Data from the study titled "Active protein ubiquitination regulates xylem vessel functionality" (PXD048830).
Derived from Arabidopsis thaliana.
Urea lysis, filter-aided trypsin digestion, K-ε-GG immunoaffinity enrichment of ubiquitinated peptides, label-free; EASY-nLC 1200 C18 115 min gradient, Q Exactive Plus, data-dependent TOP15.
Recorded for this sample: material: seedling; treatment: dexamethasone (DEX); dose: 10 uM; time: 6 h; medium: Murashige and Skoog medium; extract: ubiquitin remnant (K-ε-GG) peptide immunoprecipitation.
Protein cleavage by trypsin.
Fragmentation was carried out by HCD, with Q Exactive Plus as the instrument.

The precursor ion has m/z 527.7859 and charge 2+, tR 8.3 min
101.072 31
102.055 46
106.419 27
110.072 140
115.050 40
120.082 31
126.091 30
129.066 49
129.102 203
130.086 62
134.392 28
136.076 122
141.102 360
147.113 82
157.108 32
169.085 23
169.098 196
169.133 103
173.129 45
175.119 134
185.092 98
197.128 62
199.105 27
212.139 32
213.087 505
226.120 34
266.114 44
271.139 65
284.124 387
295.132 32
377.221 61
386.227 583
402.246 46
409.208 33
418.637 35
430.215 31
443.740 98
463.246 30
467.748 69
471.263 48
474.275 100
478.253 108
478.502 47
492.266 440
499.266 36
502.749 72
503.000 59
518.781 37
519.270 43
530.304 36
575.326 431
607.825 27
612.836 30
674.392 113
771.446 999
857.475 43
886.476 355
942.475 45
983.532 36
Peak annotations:
175.119	y1 +R
474.275	y3 +GK[+114.0429]
575.326	y4 +T
674.392	y5 +V
771.446	y6 +P
386.227	y6++
886.476	y7 +D
443.740	y7++
983.532	y8 +P
492.266	y8++
169.098	b2 +AP
284.124	b3 +D
157.108	y1-H2O
377.221	y6-H2O++
266.114	b3-H2O
141.102	a2
518.781	parent-H2O++
519.270	parent-NH3++
169.133	internal PV-CO
185.092	internal PD-CO
197.128	internal PV
213.087	internal PD
409.208	internal PDPV
Best hit: APDPVTGK[+114.0429]R (0.99)
Molecular formula: C44H75N15O15
Theoretical neutral mass: 1053.5567 Da
Explained intensity: 73%
Cleavages seen: 7 of 8
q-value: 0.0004
Order not fixed by the main ion series: G7-K8